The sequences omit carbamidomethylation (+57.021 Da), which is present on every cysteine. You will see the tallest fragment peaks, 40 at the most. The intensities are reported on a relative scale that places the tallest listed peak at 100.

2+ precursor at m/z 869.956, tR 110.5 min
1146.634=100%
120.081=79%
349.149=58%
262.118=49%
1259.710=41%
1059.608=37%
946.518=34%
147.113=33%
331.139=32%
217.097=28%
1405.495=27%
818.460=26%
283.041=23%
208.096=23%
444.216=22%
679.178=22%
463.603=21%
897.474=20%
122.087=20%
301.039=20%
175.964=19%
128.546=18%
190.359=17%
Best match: FNSMLSLQEQSLTLK
Reliability: confident
Modified residues: none | Molecular formula: C76H127N19O25S | Theoretical neutral mass: 1737.8971 Da | Cleavages seen: 8 of 14 | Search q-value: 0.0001 | Source protein: Vitellogenin domain-containing protein (pum2, A0A671WBH0) | Protein positions: 1901-1915 | Observed mass: 1737.897 Da
Peak assignments:
1146.634=100% <y10>
120.081=79% <immonium F>
349.149=58% <b3>
262.118=49% <b2>
1259.710=41% <y11>
1059.608=37% <y9>
946.518=34% <y8>
147.113=33% <y1>
331.139=32% <b3-H2O>
217.097=28% <?>
1405.495=27% <?>
818.460=26% <y7>
283.041=23% <?>
208.096=23% <?>
444.216=22% <?>
679.178=22% <?>
463.603=21% <?>
897.474=20% <?>
122.087=20% <?>
301.039=20% <?>
175.964=19% <?>
128.546=18% <?>
190.359=17% <?>

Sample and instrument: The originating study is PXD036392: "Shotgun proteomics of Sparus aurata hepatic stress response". Sample origin: Sparus aurata. Digested with trypsin. What were the spectra measured on? Q Exactive.